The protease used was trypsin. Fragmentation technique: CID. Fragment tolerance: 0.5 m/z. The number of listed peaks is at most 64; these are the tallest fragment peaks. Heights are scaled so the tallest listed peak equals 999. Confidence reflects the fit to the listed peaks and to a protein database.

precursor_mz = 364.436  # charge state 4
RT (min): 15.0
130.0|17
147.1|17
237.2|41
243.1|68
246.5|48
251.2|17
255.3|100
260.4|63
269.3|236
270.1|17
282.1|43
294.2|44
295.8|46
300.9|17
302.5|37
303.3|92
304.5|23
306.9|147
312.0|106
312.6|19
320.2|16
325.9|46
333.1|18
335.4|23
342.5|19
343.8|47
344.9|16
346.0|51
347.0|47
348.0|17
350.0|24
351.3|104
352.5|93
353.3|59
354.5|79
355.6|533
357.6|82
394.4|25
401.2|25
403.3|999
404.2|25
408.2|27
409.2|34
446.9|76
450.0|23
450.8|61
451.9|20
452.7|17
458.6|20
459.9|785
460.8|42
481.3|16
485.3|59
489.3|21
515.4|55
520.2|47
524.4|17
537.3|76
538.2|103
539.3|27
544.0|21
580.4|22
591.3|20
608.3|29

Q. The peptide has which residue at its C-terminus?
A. K (lysine).

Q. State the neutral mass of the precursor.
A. Using (m/z − 1.00728) × 4, the mass is 1453.715 Da.

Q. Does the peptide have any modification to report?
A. No modifications to list.

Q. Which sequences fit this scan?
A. VHNGEITNEKGEK, probability 0.99

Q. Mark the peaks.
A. 403.3 y7++, 459.9 y8++, 306.9 y8+++, 237.2 b2+, 351.3 b3+, 408.2 b4+, 537.3 b5+, 269.3 b5++ or y7+++

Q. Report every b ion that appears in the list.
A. b2, b3, b4 and b5.

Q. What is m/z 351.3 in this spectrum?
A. Peak at m/z 351.3, assigned b3+: the first 3 residues (VHN), charge 1+.